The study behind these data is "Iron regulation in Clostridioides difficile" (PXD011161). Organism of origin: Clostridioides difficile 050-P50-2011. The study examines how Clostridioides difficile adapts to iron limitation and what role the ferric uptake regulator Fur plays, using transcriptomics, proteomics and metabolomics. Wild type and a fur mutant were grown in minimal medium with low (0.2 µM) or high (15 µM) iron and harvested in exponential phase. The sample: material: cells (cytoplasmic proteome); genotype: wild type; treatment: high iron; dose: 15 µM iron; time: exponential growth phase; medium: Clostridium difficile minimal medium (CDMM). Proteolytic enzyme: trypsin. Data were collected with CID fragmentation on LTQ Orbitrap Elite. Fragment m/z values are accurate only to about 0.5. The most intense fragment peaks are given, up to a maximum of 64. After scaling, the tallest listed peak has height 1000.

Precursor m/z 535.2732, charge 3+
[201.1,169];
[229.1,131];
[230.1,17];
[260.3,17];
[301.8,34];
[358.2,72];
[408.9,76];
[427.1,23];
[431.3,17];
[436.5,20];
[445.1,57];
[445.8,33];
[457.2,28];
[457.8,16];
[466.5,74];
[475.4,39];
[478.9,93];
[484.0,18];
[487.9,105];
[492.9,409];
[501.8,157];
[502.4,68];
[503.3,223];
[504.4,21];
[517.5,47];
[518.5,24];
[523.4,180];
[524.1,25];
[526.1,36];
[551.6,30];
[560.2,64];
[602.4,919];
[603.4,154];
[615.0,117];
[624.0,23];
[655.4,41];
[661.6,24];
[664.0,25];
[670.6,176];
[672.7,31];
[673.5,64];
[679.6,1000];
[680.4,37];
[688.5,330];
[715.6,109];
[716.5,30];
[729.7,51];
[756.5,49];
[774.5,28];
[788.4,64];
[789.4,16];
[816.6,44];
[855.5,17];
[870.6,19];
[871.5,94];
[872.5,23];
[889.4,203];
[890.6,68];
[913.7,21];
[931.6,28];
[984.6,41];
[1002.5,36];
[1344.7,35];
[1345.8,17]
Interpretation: DIEDSIDTIVNEIK
Confidence: 99%
Mods: none | Formula: C68H114N16O28 | Calculated mass: 1602.7988 Da | Matched intensity: 76% | Bond coverage: 9 of 13 | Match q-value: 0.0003 | Neutral mass: 1602.798 Da | Residues whose order the peaks leave open: D1-I2, D4-S5, N11-E12, I13-K14
Identified fragments: 201.1 -> a2, 229.1 -> b2, 260.3 -> y2, 301.8 -> y5++, 358.2 -> b3, 408.9 -> y7++, 466.5 -> y8++, 492.9 -> b9-H2O++, 501.8 -> b9++, 503.3 -> y4, 504.4 -> y4 13C, 551.6 -> b10++, 560.2 -> b5, 602.4 -> y5, 603.4 -> y5 13C, 615.0 -> y11-H2O++, 624.0 -> y11++, 655.4 -> b6-H2O, 664.0 -> b12-H2O++, 679.6 -> y12-H2O++, 688.5 -> y12++, 715.6 -> y6, 716.5 -> y6 13C, 788.4 -> b7, 789.4 -> b7 13C, 816.6 -> y7, 889.4 -> b8, 890.6 -> b8 13C, 931.6 -> y8, 1002.5 -> b9, 1344.7 -> b12, 1345.8 -> b12 13C